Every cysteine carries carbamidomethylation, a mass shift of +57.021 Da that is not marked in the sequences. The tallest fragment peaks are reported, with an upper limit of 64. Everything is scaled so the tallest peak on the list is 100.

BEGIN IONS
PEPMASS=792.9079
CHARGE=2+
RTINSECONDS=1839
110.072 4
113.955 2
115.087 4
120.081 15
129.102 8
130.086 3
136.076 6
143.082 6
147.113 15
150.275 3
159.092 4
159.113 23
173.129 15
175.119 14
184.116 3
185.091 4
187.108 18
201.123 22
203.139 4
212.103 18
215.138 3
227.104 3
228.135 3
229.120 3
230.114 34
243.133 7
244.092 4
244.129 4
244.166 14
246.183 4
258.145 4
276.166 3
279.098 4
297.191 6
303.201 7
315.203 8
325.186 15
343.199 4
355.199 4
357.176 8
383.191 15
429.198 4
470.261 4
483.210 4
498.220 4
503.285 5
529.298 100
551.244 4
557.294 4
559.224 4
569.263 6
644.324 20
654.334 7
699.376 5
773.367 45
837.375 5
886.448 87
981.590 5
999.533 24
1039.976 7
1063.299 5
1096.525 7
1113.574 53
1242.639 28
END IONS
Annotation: 147.113 is y1 | 246.183 is y2 | 303.201 is y3 | 529.298 is y5 | 644.324 is y6 | 773.367 is y7 | 886.448 is y8 | 999.533 is y9 | 1113.574 is y10 | 557.294 is y10++ | 1242.639 is y11 | 143.082 is b2 | 230.114 is b3 | 343.199 is b4 | 699.376 is b7 | 129.102 is y1-H2O | 130.086 is y1-NH3 | 212.103 is b3-H2O | 325.186 is b4-H2O | 569.263 is b6-NH3 | 115.087 is a2 | 315.203 is a4 | 173.129 is internal-SL-CO | 201.123 is internal-SL | 215.138 is internal-LE-CO | 227.104 is internal-PE | 228.135 is internal-NL | 243.133 is internal-LE | 244.092 is internal-EN | 357.176 is internal-LEN | 383.191 is internal-PEGV | 470.261 is internal-LENL
Call: AASLENLLEDPEGVK - confident, 99%
Modifications: none
Molecular formula: C68H113N17O26
Theoretical neutral mass: 1583.8043 Da
Precursor error: -1.9 ppm
Matched intensity: 74%
From protein: Regulator of G-protein signaling 10 (RGS10, O43665)
Organism: Homo sapiens
Observed mass: 1583.801 Da
Stretches of unproven order: P11-E12

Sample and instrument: Species of origin: Homo sapiens. Cells lysed in 8 M urea, 50 mM NH4HCO3 and 5 mM IAA; sequential Lys-C/trypsin in-solution digestion; C18 Sep-Pak cleanup; 24 fractions; LC-MS/MS on Q Exactive; Mascot search against Swiss-Prot. Sample conditions: run type: fraction series; strain: Hep3B; material: cells; health: hepatocellular carcinoma; method: Q Exactive, data-dependent LC-MS/MS; fraction: fraction 23. The peptide ions were fragmented by HCD.